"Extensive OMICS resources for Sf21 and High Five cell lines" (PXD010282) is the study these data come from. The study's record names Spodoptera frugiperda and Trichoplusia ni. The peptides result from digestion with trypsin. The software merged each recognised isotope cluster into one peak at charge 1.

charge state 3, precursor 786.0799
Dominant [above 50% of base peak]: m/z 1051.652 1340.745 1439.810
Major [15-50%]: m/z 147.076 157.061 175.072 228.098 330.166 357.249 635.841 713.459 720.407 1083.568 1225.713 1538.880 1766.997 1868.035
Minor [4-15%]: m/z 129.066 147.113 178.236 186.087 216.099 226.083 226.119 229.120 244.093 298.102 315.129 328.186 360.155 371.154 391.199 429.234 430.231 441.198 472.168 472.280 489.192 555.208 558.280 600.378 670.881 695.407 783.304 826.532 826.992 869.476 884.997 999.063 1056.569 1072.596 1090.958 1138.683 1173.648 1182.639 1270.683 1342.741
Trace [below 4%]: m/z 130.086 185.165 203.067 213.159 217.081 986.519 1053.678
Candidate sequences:
1. SSANETDLVVDSSPQILKDPLK: high
Calculated mass: 2355.2169 Da; Explained intensity: 82%; Bond coverage: 16 of 21; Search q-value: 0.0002; Protein match: Protein ABHD18 (LOC113502966, A0A7E5WIK8); Location: 427-448; Taxon: Trichoplusia ni; Residues the ladder does not order: A3-N4, D7-L8, P14-Q15, P20-L21
What each peak is:
y13	1439.810
y9	1051.652
y12	1340.745
y3	357.249
y14	1538.880
y17	1868.035
y11	1225.713
b3-H2O	228.098
b2	175.072
b2-H2O	157.061
a2	147.076
y16	1766.997
internal TDL	330.166
y6	713.459
y13^2+	720.407
y1	147.113
y7	826.532
y10	1138.683
internal NE	244.093
internal AN	186.087
y4	472.280
internal PQILKD	695.407
y5	600.378
internal DL	229.120
internal TDLV	429.234
b4	360.155
internal PQ	226.119
internal DLV	328.186
internal ANE	315.129
internal NE-H2O	226.083
b5-NH3	472.168
y18^2+	999.063
b5	489.192
internal NE-CO	216.099
y12^2+	670.881
internal TD	217.081
internal LV-CO	185.165
y1-NH3	130.086
internal LV	213.159
internal DS	203.067